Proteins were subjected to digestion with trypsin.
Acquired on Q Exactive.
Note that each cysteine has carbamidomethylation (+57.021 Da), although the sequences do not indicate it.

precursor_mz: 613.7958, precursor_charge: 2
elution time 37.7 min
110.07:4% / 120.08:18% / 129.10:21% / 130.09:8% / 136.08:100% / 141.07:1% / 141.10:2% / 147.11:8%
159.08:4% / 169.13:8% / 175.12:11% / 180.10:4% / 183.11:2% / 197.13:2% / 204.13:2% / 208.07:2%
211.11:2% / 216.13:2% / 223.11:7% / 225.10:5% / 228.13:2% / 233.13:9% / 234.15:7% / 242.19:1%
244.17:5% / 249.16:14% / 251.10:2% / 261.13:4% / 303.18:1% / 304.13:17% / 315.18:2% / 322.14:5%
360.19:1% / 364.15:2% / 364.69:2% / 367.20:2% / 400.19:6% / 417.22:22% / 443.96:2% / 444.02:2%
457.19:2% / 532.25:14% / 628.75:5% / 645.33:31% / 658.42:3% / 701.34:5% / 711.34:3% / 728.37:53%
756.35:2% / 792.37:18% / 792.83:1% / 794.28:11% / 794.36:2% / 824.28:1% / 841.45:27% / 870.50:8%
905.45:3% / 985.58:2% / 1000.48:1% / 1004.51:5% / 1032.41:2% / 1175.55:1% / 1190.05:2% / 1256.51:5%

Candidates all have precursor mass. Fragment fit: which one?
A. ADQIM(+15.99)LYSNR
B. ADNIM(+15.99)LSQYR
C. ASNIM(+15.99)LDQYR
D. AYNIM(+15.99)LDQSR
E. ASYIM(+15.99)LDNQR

Option E. Looking at matched b and y ions, we get 2 for A, 1 for B, 2 for C, 1 for D and 9 for E.

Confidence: confident
Explained peaks:
immonium Y: 136.08
y6-CH4SO: 728.37
y5: 645.33
y7-CH4SO: 841.45
y3: 417.22
y6: 792.37
b3-H2O: 304.13
y4: 532.25
y1: 175.12
int IM(+15.99)-CO: 233.13
int SY-CO: 223.11
y3-NH3: 400.19
b3: 322.14
int IM(+15.99): 261.13
b2: 159.08
y7: 905.45
int SY: 251.10
b2-H2O: 141.07
y2: 303.18